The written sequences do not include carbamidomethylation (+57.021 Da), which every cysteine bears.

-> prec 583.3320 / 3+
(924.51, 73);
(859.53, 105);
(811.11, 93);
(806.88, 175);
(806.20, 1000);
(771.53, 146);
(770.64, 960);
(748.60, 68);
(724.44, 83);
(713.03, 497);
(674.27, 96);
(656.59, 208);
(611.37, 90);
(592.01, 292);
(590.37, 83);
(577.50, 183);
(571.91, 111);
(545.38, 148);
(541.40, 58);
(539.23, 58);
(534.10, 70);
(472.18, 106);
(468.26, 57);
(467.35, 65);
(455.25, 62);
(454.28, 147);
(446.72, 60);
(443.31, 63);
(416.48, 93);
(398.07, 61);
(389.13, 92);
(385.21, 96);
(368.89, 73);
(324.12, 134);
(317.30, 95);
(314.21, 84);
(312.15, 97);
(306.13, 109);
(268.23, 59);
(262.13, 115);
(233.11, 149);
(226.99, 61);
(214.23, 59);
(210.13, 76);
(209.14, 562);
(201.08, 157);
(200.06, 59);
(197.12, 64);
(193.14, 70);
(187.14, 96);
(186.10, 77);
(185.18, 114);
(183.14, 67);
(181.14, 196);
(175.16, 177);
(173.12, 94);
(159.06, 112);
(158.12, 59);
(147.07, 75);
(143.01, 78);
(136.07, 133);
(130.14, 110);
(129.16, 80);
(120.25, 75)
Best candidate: HADLEGALTVIRPLSR, 99%
Calculated mass: 1746.9741 Da; Mass error: +0.1 ppm; Intensity explained: 56%; Backbone bonds with an ion: 9 of 15; From protein: Cell division control protein Cdc48 (MSMEG_0858, A0QQS4); Location: 456-471; Taxon: Mycolicibacterium smegmatis; Observed mass: 1746.974 Da; Order not fixed by the main ion series: A7-R12, P13-L14
Ion assignments: y1 +R 175.16, y2 +S 262.13, y4 +PL 472.18, y11^2+ 592.01, y12^2+ +E 656.59, y13^2+ +L 713.03, y14^2+ +D 770.64, y15^2+ +A 806.20, b2 +HA 209.14, b3 +D 324.12, b6^2+ +LEG 312.15, y1-NH3 158.12, y4-H2O 454.28, y5-NH3 611.37, y6-NH3 724.44, y8-NH3 924.51, b3-H2O 306.13, a2 181.14, prec-H2O^3+ 577.50

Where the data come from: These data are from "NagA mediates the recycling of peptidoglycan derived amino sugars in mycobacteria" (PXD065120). Taxon: Mycolicibacterium smegmatis. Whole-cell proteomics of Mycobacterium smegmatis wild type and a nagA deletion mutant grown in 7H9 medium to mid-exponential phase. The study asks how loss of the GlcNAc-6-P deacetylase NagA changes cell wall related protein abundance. Proteins were proteolysed with trypsin. The instrument in this experiment was Orbitrap Fusion. Fragments were measured at unit resolution, so match them within 0.5 m/z.